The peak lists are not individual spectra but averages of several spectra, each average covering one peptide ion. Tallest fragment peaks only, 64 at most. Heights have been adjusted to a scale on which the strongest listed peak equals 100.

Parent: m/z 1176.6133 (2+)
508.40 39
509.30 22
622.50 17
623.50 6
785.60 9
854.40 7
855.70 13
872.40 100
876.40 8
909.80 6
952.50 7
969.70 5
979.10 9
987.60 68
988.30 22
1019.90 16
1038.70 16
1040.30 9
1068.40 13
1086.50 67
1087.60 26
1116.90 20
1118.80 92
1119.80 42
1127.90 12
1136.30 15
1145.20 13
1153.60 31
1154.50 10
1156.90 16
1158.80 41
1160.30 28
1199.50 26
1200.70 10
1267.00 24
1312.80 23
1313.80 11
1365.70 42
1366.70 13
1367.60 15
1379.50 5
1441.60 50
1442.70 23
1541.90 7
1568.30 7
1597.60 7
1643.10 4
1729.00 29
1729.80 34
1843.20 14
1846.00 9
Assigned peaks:
y4 508.40
y5 622.50
y6 785.60
y7 872.40
y8 987.60
y9 1086.50
y10 1199.50
y11 1312.80
y12 1441.60
y15 1729.00
b11 1153.60
b13 1365.70
y7-H2O 854.40
b19++ or b10 1040.30
y5 M+1 623.50
y9 M+1 1087.60
b11 M+1 1154.50
y10 M+1 1200.70
y11 M+1 1313.80
b13 M+1 1366.70
y12 M+1 1442.70
y15 M+1 1729.80
What it could be:
  DPNALISTVELLVDSYNPHVR, 0.99
Modifications: none
Chemical formula: C104H166N28O34
Calculated monoisotopic mass: 2351.2121 Da
Backbone bonds with an ion: 10 of 20
Taxon: Schizosaccharomyces pombe

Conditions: The sample analysed here came from Schizosaccharomyces pombe. Method used for fragmentation: CID. Fragments were measured at unit resolution, so match them within 0.5 m/z.